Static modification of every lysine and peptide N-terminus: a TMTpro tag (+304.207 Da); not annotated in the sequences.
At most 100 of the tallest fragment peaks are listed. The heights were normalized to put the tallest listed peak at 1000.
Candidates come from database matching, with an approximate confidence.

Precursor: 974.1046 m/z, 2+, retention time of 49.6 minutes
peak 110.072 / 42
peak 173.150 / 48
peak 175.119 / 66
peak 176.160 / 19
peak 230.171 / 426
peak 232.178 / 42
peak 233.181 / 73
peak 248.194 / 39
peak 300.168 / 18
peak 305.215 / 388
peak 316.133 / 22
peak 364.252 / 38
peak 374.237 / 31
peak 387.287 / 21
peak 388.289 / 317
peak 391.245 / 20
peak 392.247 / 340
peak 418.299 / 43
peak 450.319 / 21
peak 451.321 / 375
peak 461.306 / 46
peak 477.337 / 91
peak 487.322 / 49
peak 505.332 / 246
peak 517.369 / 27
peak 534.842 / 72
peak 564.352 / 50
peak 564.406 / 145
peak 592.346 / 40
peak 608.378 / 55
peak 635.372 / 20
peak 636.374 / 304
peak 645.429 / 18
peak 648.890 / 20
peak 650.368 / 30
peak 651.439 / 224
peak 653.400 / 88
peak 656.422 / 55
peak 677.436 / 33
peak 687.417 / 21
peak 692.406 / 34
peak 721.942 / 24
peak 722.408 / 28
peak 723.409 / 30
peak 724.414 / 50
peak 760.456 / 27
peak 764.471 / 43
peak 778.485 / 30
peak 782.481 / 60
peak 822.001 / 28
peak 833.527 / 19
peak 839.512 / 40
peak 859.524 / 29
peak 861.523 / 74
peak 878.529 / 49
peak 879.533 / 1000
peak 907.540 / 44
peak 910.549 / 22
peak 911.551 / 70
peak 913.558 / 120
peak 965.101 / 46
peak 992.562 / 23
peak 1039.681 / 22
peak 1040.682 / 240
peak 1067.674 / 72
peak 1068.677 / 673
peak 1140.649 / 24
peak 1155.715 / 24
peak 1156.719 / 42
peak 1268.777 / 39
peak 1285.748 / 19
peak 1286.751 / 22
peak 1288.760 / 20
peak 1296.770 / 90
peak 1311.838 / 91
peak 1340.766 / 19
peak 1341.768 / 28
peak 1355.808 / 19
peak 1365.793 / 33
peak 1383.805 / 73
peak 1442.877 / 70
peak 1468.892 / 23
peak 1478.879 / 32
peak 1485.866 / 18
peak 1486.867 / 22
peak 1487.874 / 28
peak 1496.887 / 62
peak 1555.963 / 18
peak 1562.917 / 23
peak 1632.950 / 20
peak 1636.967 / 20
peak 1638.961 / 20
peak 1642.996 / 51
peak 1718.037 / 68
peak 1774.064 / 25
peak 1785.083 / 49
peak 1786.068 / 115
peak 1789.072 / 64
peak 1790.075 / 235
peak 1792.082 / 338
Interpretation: SIMKPMSLK
Match probability: 99%
Formula: C69[13C]21H158N14[15N]6O21S2; Monoisotopic mass: 1946.1878 Da; Precursor error: +3.5 ppm; Intensity explained: 60%; Bond coverage: 8 of 8; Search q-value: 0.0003; Taxon: Mus musculus; Order not fixed by the main ion series: none
Interpreted peaks: cleaved tag = 305.215 | int PMS = 316.133 | a1 = 364.252 | b1 = 392.247 | y1 = 451.321 | a2 = 477.337 | b2-H2O = 487.322 | b2 = 505.332 | b4++ = 534.842 | int MK = 564.352 | y2 = 564.406 | a3 = 608.378 | b3 = 636.374 | b6++ = 648.890 | y3 = 651.439 | y6++ = 656.422 | int IMK = 677.436 | b7++ = 692.406 | y7++ = 721.942 | y4-H2O = 764.471 | y8++ = 778.485 | y4 = 782.481 | y5-H2O = 861.523 | y5 = 879.533 | p-H2O++ = 965.101 | a4 = 1040.682 | b4 = 1068.677 | a6 = 1268.777 | b6 = 1296.770 | y6 = 1311.838 | a7 = 1355.808 | b7-H2O = 1365.793 | b7 = 1383.805 | y7 = 1442.877 | a8 = 1468.892 | b8-H2O = 1478.879 | b8 = 1496.887 | y8 = 1555.963

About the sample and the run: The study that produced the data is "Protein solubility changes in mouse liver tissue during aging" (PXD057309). Organism of origin: Mus musculus. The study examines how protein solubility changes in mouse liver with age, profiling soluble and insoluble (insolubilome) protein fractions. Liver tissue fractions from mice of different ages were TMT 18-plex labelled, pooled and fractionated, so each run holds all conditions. Experimental condition: run type: fraction series; material: liver; fraction: 22. Cleavage enzyme: trypsin. Instrument used: Orbitrap Exploris 480. Fragmentation used: HCD.